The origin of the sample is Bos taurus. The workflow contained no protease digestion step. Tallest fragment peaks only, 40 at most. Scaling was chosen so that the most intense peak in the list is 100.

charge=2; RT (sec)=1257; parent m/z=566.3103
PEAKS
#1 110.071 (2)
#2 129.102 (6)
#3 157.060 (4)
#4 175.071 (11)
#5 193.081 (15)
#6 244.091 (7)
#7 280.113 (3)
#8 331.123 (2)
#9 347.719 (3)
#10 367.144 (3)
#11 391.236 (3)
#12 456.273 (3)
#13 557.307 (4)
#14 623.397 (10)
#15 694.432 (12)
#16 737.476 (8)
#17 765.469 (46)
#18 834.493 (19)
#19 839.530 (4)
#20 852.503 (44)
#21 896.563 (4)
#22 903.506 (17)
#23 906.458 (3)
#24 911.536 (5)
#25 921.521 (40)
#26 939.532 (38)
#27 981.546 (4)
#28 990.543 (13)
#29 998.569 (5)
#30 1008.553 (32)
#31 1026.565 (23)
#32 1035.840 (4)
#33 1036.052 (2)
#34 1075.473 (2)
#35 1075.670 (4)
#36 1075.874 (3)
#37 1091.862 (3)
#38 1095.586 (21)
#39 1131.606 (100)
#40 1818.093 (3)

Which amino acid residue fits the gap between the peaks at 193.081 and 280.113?
The observed gap, 87.032, agrees with the residue mass of serine (S), 87.032.

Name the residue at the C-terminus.
It is serine (S).

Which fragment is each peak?
193.081 = y2, 280.113 = y3, 367.144 = y4, 906.458 = y10, 623.397 = b6, 694.432 = b7, 347.719 = b7²⁺, 765.469 = b8, 852.503 = b9, 939.532 = b10, 1026.565 = b11, 175.071 = y2-H2O, 834.493 = b9-H2O, 921.521 = b10-H2O, 1008.553 = b11-H2O, 737.476 = a8, 911.536 = a10, 998.569 = a11, 557.307 = precursor-H2O²⁺, 1131.606 = precursor

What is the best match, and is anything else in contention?
* PKRAAVAASSSS [98%]